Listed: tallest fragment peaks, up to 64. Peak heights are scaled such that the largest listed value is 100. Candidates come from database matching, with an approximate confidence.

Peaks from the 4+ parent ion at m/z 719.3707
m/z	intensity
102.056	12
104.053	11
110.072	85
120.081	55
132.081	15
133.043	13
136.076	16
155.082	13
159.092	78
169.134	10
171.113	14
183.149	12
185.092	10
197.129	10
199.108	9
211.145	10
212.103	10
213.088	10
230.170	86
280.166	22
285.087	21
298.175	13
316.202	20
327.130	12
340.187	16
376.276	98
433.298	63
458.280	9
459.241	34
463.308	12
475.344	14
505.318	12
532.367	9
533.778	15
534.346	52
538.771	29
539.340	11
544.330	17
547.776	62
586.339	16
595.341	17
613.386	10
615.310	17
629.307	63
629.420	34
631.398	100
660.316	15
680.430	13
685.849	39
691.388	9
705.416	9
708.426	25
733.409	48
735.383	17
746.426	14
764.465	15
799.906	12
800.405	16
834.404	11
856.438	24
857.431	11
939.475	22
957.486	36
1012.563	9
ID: (+229.16)-NDGGSPVTHYIVEC(+57.02)LAWDPTGK(+229.16)
Estimated confidence: 0.99
Modified residues: a TMT 6/10/11-plex tag on the N-terminus, carbamidomethylation on C14 and a TMT 6/10/11-plex tag on K22
Elemental formula: C122[13C]8H198N30[15N]2O39S
Explained intensity: 69%
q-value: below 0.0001
Organism: Mus musculus
Neutral mass: 2873.454 Da
Residues whose order the peaks leave open: N1-D2, G3-S5, P6-V7, C14-W17
Labelled peaks: 102.06 immonium E, 110.07 immonium H, 133.04 immonium C(cam), 136.08 immonium Y, 159.09 immonium W, 169.13 int PV-CO, 171.11 int PT-CO, 185.09 int SP, 197.13 int PV, 199.11 int PT, 213.09 int DP, 230.17 intact tag, 280.17 int PVT-H2O, 298.18 int PVT, 316.20 y(4)++, 376.28 y(1)+, 433.30 y(2)+, 459.24 b(2)+, 534.35 y(3)+, 538.77 b(9)-H2O++, 547.78 b(9)++, 613.39 y(4)-H2O+, 629.31 b(10)++, 631.40 y(4)+, 660.32 b(5)+, 685.85 b(11)++, 735.38 b(12)++, 746.43 y(5)+, 799.91 b(13)++, 800.41 b(13)++ isotope, 856.44 b(7)+, 939.48 b(8)-H2O+, 957.49 b(8)+

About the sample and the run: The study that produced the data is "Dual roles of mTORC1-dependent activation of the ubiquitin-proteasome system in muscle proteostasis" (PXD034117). The biological material was derived from Mus musculus. Experimental condition: material: skeletal muscle. Proteins were proteolysed with trypsin. The instrument was Q Exactive HF.